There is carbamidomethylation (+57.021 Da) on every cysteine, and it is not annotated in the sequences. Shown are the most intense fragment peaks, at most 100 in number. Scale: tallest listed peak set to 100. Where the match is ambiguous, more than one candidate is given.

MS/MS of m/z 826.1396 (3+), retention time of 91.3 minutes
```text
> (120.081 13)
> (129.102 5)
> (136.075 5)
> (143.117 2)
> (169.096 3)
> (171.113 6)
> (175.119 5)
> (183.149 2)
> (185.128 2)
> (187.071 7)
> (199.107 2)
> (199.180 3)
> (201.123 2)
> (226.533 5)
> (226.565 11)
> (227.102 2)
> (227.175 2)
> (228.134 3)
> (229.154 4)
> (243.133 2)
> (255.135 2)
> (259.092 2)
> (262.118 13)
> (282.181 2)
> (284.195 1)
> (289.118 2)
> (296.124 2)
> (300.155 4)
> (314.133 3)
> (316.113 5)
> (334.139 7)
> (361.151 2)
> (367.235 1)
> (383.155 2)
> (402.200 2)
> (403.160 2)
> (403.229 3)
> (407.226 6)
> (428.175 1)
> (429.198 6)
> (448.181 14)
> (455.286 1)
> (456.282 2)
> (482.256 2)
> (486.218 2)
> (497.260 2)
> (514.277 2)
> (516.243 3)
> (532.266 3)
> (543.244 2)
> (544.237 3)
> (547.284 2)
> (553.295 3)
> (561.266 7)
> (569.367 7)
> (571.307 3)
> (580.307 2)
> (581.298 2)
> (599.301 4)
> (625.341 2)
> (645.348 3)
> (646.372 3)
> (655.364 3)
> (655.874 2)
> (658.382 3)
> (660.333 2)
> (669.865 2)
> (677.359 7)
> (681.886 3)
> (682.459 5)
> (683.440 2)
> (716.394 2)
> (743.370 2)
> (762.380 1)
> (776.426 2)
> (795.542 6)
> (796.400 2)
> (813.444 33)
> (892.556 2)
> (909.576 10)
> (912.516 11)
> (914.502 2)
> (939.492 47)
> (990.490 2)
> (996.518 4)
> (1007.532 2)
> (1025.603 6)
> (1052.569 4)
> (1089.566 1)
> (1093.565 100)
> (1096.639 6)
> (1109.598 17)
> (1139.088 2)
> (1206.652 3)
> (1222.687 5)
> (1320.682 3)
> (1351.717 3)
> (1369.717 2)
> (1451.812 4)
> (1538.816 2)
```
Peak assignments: y4 (403.23) | y5 +E (532.27) | y6 +I (645.35) | y7 +A (716.39) | y8 +P (813.44) | y8 2+ (407.23) | y9 +V (912.52) | y10 +I (1025.60) | y11 +A (1096.64) | y14 +DSA (1369.72) | b4 (456.28) | b5 +I (569.37) | b6 +I (682.46) | b7 +I (795.54) | b8 +N (909.58) | b8 2+ (455.29) | b11 +PTD (1222.69) | b12 2+ +S (655.36) | b14 +AA (1451.81) | y1-H2O (129.10) | y14-H2O (1351.72) | b8-NH3 (892.56) | b12-H2O 2+ (646.37) | b13-H2O 2+ (681.89) | internal PAI (282.18) | internal AIV (284.20) | internal PTD-H2O (296.12) | internal PTD (314.13) | internal NPTD (428.18) | internal PTDSAA (543.24) | internal PAIEAA (553.30)
Hits: {"KVDLIIINPTDSAAIVPAIEAANK": 0.99}
Molecular formula: C111H190N28O35; From protein: Monosaccharide ABC transporter substrate-binding protein, CUT2 family (Ferpe_0154, H9U9W4); Measured neutral mass: 2475.397 Da
Likely co-fragmented peptide: IGEELGIPVYLYER [z=2] - b2 (171.11) | y1 (175.12) | b3 (300.16) | b4 (429.20) | y4 (580.31) | b6 (599.30) | y5 (743.37) | y7 (939.49) | y8 (1052.57) | y9 (1109.60)

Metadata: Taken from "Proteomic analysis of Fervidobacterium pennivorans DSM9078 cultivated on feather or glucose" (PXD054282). Sample from Fervidobacterium pennivorans DSM 9078. Sample details: strain: DSM 9078; genome: CP003260. Protease used: trypsin. Instrument = Orbitrap Exploris 480.